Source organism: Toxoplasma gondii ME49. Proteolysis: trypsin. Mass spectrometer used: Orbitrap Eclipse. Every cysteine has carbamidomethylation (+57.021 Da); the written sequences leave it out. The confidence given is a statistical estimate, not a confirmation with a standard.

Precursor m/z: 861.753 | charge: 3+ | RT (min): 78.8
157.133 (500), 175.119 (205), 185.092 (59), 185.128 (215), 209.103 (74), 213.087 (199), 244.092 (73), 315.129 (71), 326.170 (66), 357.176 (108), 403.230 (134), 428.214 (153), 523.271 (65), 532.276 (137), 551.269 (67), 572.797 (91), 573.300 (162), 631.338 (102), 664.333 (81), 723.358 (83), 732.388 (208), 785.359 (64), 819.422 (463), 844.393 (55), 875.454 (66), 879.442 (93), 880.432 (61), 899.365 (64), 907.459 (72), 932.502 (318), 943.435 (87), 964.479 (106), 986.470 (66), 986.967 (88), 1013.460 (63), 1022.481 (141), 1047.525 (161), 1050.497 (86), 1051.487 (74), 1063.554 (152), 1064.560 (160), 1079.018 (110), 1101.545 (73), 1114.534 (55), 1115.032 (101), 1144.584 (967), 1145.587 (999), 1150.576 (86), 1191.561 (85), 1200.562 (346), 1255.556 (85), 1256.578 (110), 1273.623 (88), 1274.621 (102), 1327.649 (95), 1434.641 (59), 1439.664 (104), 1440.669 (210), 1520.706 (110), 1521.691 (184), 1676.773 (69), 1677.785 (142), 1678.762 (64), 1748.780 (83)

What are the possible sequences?
1. ALGDAIASHAGVSCEPDLSTVELDR (0.99)

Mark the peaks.
| m/z | ion |
|---|---|
| 157.13 | a2 |
| 175.12 | y1 |
| 185.09 | internal PD-CO |
| 185.13 | b2 |
| 209.10 | internal HA |
| 213.09 | internal PD |
| 244.09 | internal GDA |
| 326.17 | internal PDL |
| 357.18 | b4 |
| 403.23 | y3 |
| 428.21 | b5 |
| 523.27 | b12-H2O^2+ |
| 532.28 | y4 |
| 572.80 | y10^2+ |
| 631.34 | y5 |
| 732.39 | y6 |
| 819.42 | y7 |
| 907.46 | b10 |
| 932.50 | y8 |
| 964.48 | b11 |
| 986.47 | y18^2+ |
| 986.97 | y18^2+ isotope |
| 1013.46 | y19-NH3^2+ |
| 1047.53 | y9 |
| 1063.55 | b12 |
| 1064.56 | b12 isotope |
| 1144.58 | y10 |
| 1145.59 | y10 isotope |
| 1150.58 | b13 |
| 1191.56 | y23-NH3^2+ |
| 1273.62 | y11 |
| 1274.62 | y11 isotope |
| 1439.66 | b15 |
| 1520.71 | y13 |
| 1676.77 | y15 |

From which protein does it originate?
PP2C, putative (TGME49_281580, S8GP58), residues 578 to 602.

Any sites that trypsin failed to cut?
No, none.

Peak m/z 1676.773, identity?
Ion: y15. m/z: 1676.773. Corresponds to the last 15 residues (GVSCEPDLSTVELDR), charge 1+.